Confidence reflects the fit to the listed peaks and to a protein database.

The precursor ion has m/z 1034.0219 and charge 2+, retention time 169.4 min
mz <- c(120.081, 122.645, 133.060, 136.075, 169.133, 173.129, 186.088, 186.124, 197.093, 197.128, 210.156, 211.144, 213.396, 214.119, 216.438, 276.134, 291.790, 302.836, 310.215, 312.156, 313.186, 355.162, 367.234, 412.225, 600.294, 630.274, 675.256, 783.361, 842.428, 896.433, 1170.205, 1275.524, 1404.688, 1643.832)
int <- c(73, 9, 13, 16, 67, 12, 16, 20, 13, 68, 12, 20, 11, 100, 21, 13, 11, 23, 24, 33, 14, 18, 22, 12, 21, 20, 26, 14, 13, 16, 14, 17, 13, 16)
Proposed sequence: VNVPVLGIIENMSAHIC[Carbamidomethyl]SN
Probability correct: 80%
Other candidates: none found
Interpreted peaks: 133.06: y1; 186.12: a2; 197.09: b2-NH3; 214.12: b2; 313.19: b3; 367.23: int PVLG; 630.27: y5; 1275.52: y11

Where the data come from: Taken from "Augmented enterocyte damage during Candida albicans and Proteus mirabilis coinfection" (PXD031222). Species in the dataset: Candida albicans and Proteus mirabilis HI4320. Sample conditions: strain: HI4320; medium: KBM cell culture medium; treatment: none (unconditioned medium); time: 5 h. Protein digestion was performed with trypsin. Spectra were acquired on Q Exactive HF.